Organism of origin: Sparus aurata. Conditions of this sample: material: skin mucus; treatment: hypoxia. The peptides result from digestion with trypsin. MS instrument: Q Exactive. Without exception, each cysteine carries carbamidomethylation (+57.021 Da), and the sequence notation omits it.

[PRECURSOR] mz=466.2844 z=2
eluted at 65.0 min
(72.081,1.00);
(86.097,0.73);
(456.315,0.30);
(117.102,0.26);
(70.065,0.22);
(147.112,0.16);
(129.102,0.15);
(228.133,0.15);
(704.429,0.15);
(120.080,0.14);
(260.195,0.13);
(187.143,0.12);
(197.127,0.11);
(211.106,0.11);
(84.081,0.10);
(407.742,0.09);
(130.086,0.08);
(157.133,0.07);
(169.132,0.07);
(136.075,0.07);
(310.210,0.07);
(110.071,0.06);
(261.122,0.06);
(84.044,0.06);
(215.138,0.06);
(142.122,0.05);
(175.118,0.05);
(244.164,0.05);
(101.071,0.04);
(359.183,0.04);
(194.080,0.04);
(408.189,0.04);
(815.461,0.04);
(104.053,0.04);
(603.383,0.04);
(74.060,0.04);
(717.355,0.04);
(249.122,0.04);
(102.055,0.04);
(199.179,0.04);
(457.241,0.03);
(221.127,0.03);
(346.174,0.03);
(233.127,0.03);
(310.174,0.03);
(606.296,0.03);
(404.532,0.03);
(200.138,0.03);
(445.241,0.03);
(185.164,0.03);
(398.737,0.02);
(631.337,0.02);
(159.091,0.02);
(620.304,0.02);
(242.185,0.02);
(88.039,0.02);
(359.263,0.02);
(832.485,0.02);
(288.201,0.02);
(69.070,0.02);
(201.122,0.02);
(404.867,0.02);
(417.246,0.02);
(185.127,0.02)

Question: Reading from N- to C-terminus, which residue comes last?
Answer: Lysine, symbol K.

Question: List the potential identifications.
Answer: VQTFPVLK
Assignment confidence: 0.99

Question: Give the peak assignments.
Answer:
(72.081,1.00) immonium V;
(86.097,0.73) immonium L/I;
(456.315,0.30) y4;
(117.102,0.26) unknown;
(70.065,0.22) immonium P;
(147.112,0.16) y1;
(129.102,0.15) y1-H2O;
(228.133,0.15) b2;
(704.429,0.15) y6;
(120.080,0.14) immonium F;
(260.195,0.13) y2;
(187.143,0.12) unknown;
(197.127,0.11) internal PV;
(211.106,0.11) b2-NH3;
(84.081,0.10) immonium K-NH3;
(407.742,0.09) y7-H2O++;
(130.086,0.08) y1-NH3;
(157.133,0.07) unknown;
(169.132,0.07) internal PV-CO;
(136.075,0.07) unknown;
(310.210,0.07) internal PVL;
(110.071,0.06) unknown;
(261.122,0.06) unknown;
(84.044,0.06) immonium Q-NH3;
(215.138,0.06) unknown;
(142.122,0.05) unknown;
(175.118,0.05) unknown;
(244.164,0.05) unknown;
(101.071,0.04) immonium Q;
(359.183,0.04) unknown;
(194.080,0.04) unknown;
(408.189,0.04) unknown;
(815.461,0.04) y7-NH3;
(104.053,0.04) unknown;
(603.383,0.04) y5;
(74.060,0.04) immonium T;
(717.355,0.04) unknown;
(249.122,0.04) internal TF;
(102.055,0.04) unknown;
(199.179,0.04) unknown;
(457.241,0.03) unknown;
(221.127,0.03) internal TF-CO;
(346.174,0.03) internal TFP;
(233.127,0.03) unknown;
(310.174,0.03) unknown;
(606.296,0.03) unknown;
(404.532,0.03) unknown;
(200.138,0.03) a2;
(445.241,0.03) internal TFPV;
(185.164,0.03) unknown;
(398.737,0.02) unknown;
(631.337,0.02) unknown;
(159.091,0.02) unknown;
(620.304,0.02) unknown;
(242.185,0.02) y2-H2O;
(88.039,0.02) unknown;
(359.263,0.02) y3;
(832.485,0.02) y7;
(288.201,0.02) unknown;
(69.070,0.02) unknown;
(201.122,0.02) unknown;
(404.867,0.02) unknown;
(417.246,0.02) unknown;
(185.127,0.02) unknown

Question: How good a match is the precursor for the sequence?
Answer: The theoretical value, m/z 466.2842, yields a relative error of +0.4 ppm.

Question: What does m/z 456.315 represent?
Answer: You are looking at y4 at m/z 456.315, which corresponds to the last 4 residues (PVLK), charge 1+.

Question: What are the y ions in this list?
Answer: y1, y2, y3, y4, y5, y6 and y7.

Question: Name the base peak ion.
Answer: m/z 72.081 is immonium V: the immonium ion of valine.